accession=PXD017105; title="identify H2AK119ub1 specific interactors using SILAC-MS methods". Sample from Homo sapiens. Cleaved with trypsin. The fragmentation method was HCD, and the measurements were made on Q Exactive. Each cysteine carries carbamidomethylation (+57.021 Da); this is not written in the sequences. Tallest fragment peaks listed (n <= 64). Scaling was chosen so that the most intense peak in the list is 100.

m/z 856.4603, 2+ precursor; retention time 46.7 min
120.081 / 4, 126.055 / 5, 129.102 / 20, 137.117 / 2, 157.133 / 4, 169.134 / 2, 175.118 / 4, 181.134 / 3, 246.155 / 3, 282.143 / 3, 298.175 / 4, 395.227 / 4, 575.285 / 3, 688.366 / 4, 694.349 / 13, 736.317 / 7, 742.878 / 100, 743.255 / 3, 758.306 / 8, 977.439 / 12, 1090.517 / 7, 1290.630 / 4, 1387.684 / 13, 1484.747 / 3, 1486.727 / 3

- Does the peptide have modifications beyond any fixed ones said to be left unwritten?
  No modifications to list.

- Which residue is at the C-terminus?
  Arginine [R].

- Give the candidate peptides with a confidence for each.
  KVPPSLLCEINTNAR
Conf.: 0.99
Close rivals: none close

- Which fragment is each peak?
  742.88: y13^2+ | 1387.68: y12 | 694.35: y12^2+ | 977.44: y8 | 1090.52: y9 | 395.23: internal-PPSL | 1290.63: y11 | 688.37: y6 | 175.12: y1 | 298.18: internal-PSL | 246.16: y2 | 282.14: internal-PPS | 1484.75: y13 | 575.29: y5

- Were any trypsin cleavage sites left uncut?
  The count is 1, after K1.

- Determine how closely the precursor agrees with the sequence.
  The m/z calculates to 856.4616, so the error is -1.5 ppm.

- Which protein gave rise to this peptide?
  p21-activated protein kinase-interacting protein 1 (PAK1IP1, Q9NWT1), residues 281 to 295.